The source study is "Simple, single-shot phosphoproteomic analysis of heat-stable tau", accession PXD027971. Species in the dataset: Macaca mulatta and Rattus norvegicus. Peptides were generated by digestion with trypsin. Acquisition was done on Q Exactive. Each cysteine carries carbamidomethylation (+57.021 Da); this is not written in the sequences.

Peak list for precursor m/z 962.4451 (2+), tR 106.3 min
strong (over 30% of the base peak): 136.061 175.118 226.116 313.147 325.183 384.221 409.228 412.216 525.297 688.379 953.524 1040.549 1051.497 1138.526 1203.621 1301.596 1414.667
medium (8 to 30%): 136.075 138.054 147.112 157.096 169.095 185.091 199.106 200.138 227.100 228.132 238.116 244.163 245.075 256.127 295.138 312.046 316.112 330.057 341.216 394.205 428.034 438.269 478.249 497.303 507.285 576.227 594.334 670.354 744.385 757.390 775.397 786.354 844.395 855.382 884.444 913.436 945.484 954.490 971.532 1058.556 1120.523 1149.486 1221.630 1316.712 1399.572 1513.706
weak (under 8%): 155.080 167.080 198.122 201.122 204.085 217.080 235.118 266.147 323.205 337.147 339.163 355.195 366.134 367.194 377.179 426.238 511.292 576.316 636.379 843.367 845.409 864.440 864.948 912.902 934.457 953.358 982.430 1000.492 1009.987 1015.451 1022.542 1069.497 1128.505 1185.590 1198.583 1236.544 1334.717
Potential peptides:
1) SPQVLYSPVS(+79.97)PLS(+79.97)PHR | firm, 99%
Modified residues: phosphorylation on S10 and phosphorylation on S13; Precursor error: +3.3 ppm
Ion assignments: 175.118 [y(1)], 409.228 [y(3)], 576.227 [y(4)], 786.354 [y(6)], 953.358 [y(7)], 1149.486 [y(9)], 1399.572 [y(11)], 185.091 [b(2)], 313.147 [b(3)], 412.216 [b(4)], 525.297 [b(5)], 775.397 [b(7)], 971.532 [b(9)], 1138.526 [b(10)], 478.249 [y(4)-98], 688.379 [y(6)-98], 855.382 [y(7)-98], 1051.497 [y(9)-98], 1301.596 [y(11)-98], 1414.667 [y(12)-98], 167.080 [b(2)-18], 295.138 [b(3)-18], 394.205 [b(4)-18], 507.285 [b(5)-18], 670.354 [b(6)-18], 757.390 [b(7)-18], 953.524 [b(9)-18], 954.490 [b(9)-17], 1040.549 [b(10)-98], 1120.523 [b(10)-18], 157.096 [a(2)], 384.221 [a(4)], 497.303 [a(5)], 913.436 [prec-98(2+)], 198.122 [int(PQ-28)], 200.138 [int(QV-28)], 226.116 [int(PQ)], 228.132 [int(QV)], 235.118 [int(PH)], 325.183 [int(PQV)], 341.216 [int(QVL)], 438.269 [int(PQVL)], 136.075 [imm. Y]